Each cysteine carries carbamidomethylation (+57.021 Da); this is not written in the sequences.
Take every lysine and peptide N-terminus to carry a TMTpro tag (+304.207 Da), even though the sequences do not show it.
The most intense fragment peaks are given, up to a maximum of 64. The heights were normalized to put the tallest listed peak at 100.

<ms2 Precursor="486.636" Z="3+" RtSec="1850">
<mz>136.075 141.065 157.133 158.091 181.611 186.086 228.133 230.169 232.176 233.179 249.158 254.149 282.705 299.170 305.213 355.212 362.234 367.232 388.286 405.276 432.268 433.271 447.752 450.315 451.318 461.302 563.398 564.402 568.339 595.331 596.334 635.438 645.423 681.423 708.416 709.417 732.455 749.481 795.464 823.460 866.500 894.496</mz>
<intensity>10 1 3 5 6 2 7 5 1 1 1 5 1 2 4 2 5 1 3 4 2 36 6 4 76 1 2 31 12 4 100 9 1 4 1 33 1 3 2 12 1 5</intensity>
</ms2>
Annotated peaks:
* 596.334 = b(3)
* 451.318 = y(1)
* 433.271 = b(2)
* 709.417 = b(4)
* 564.402 = y(2)
* 823.460 = b(5)
* 568.339 = a(3)
* 136.075 = immonium Y
* 635.438 = y(3)
* 228.133 = int LN
* 894.496 = b(6)
* 158.091 = int NA-28
* 362.234 = b(1)
* 305.213 = whole tag
* 405.276 = a(2)
* 681.423 = a(4)
* 749.481 = y(4)
* 795.464 = a(5)
* 186.086 = int NA
* 299.170 = int LNA
* 866.500 = a(6)
* 732.455 = y(4)-17
* 282.705 = y(2)^2+
Likeliest peptide: GAYLNALK
Probability: 0.95
Mods: only the fixed ones; Share of listed intensity explained: 88%; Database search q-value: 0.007; Observed mass: 1456.886 Da; Stretches of unproven order: none

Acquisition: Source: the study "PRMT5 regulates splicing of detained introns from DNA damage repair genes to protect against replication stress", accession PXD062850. The sample was taken from Homo sapiens. The study asks why Merkel cell carcinoma cells are sensitive to PRMT5 inhibition. Cells were treated with a PRMT5 inhibitor for 4, 8 or 12 days and profiled by multiplexed TMT proteomics, alongside CRISPR screening and transcriptome analysis of detained intron splicing. Sample details: material: Merkel cell carcinoma cells. Cleavage enzyme: trypsin. Instrument used: Orbitrap Eclipse. Fragmentation used: HCD.